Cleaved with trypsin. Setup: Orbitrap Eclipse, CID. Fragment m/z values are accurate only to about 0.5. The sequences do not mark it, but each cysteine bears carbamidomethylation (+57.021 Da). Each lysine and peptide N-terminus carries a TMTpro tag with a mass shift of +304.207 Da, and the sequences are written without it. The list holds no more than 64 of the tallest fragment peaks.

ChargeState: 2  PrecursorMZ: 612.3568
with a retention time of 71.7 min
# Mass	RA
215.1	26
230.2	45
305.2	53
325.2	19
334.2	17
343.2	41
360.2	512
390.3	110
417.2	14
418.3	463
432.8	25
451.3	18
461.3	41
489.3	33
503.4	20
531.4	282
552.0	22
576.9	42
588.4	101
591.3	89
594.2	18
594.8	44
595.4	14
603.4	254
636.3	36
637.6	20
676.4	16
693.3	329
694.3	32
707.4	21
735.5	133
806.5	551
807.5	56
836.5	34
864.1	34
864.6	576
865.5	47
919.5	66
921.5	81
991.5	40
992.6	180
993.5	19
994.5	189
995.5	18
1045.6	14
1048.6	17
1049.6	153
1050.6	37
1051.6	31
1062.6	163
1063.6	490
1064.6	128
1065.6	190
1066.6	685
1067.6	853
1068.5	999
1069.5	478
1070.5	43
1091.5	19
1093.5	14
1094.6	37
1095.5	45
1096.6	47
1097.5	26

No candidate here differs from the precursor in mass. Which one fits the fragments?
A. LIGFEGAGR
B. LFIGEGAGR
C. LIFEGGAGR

A; LIGFEGAGR. Matching the b and y ions to the spectrum gives 13 for A, 9 for B and 11 for C.

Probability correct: 99%
What each peak is: 360.2 y4, 489.3 y5, 636.3 y6, 693.3 y7, 806.5 y8, 418.3 b1, 531.4 b2, 588.4 b3, 735.5 b4, 864.6 b5, 921.5 b6, 992.6 b7, 1049.6 b8, 215.1 y2-NH3, 343.2 y4-NH3, 390.3 a1, 503.4 a2, 707.4 a4, 836.5 a5, 603.4 prec-H2O++, 694.3 y7 isotope, 807.5 y8 isotope, 865.5 b5 isotope, 993.5 b7 isotope, 1050.6 b8 isotope